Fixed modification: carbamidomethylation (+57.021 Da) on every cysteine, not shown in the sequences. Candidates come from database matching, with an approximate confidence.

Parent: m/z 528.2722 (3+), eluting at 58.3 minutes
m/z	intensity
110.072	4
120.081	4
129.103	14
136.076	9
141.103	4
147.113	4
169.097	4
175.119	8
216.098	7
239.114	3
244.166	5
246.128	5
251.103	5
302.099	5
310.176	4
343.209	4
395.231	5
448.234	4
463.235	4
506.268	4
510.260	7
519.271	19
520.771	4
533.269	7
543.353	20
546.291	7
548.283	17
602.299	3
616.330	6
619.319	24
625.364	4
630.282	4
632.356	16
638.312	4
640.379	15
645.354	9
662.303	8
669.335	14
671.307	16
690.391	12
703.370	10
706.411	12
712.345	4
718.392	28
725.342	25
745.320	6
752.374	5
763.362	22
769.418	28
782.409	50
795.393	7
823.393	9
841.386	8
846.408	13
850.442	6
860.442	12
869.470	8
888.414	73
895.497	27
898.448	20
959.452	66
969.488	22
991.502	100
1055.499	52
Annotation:
175.119  y1 +R
448.234  y3 +CL
519.271  y4 +A
632.356  y5 +L
769.418  y6 +H
898.448  y7 +E
969.488  y8 +A
520.771  y9 2+ +A
671.307  y12 2+ +GDE
752.374  y6-NH3
662.303  y12-H2O 2+
141.103  b3-H2O 2+
110.072  imm. H
Proposed peptides:
#1 LKGDEAAEHLACLR (almost certain)
Mods: only the fixed ones; Monoisotopic mass: 1581.7933 Da; Mass error: +0.9 ppm; Intensity explained: 17%; Bonds covered: 9 of 13; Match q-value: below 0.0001; Observed mass: 1581.795 Da

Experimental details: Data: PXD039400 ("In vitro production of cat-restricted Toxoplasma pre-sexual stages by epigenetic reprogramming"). Species listed for the study: Homo sapiens and Toxoplasma gondii RH. Recorded for this sample: strain: RH AP2XII-1 mAID / AP2XI-2 mAID; material: infected human foreskin fibroblast cells; genotype: AP2XII-1 and AP2XI-2 conditional double knockdown (auxin-inducible degron); treatment: indole-3-acetic acid (AP2 depletion); time: 48 h; medium: DMEM with 10% fetal bovine serum. Digestion protease: trypsin. MS used: Q Exactive HF.